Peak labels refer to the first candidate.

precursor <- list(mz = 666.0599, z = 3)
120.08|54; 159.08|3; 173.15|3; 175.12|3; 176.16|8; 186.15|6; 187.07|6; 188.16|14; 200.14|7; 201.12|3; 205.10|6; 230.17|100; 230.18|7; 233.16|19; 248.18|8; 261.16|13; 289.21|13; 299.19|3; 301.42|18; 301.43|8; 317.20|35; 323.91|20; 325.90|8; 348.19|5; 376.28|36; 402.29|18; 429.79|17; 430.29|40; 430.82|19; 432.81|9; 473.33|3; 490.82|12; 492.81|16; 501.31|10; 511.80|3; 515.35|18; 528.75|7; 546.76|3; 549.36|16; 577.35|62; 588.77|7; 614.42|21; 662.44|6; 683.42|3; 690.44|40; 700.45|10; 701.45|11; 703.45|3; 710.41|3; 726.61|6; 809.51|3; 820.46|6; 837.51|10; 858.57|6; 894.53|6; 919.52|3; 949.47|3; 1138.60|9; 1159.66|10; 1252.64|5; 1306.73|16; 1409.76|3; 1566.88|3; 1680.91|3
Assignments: 376.28: y1 +K[+229.1629] | 858.57: y5 | 429.79: y5(2+) | 1159.66: y8 +GED | 1306.73: y9 +F | 710.41: y10(2+) +I | 1566.88: y11 +F | 317.20: b1 +[+229.1629]-S | 430.29: b2 +L | 577.35: b3 +F | 690.44: b4 +I | 837.51: b5 +F | 894.53: b6 +G | 1138.60: b8 +ED | 1252.64: b9 +N | 515.35: y2-NH3 | 614.42: y3-NH3 | 289.21: a1 | 402.29: a2 | 549.36: a3 | 662.44: a4 | 809.51: a5 | 159.08: internal-GE-CO | 187.07: internal-GE | 205.10: internal-FG | 233.16: internal-LF-CO | 261.16: internal-LF | 120.08: imm F | 230.17: tag ion
Sequences that fit:
1. [+229.1629]-SLFIFGEDNIVRK[+229.1629] (99%)
PTMs: a TMT 6/10/11-plex tag on the N-terminus and a TMT 6/10/11-plex tag on K13; Elemental formula: C87[13C]8H152N20[15N]2O24; Monoisotopic mass: 1995.1559 Da; Precursor mass error: +1.0 ppm; Intensity explained: 69%; Backbone bonds with an ion: 9 of 12; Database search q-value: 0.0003; Neutral mass: 1995.158 Da

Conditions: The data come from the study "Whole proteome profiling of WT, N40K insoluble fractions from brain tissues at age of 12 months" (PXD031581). Sample species: Mus musculus. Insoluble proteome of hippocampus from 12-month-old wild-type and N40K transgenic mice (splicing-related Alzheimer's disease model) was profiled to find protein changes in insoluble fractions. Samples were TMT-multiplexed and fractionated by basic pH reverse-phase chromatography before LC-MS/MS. The sample: run type: fraction series; material: hippocampus; time: 12 months of age; extract: RIPA-insoluble fraction (8 M urea, 2% SDS); tmt mix: wild type and N40K transgenic; fraction: 34. For digestion, trypsin was used. Instrument and fragmentation method: Q Exactive HF, HCD.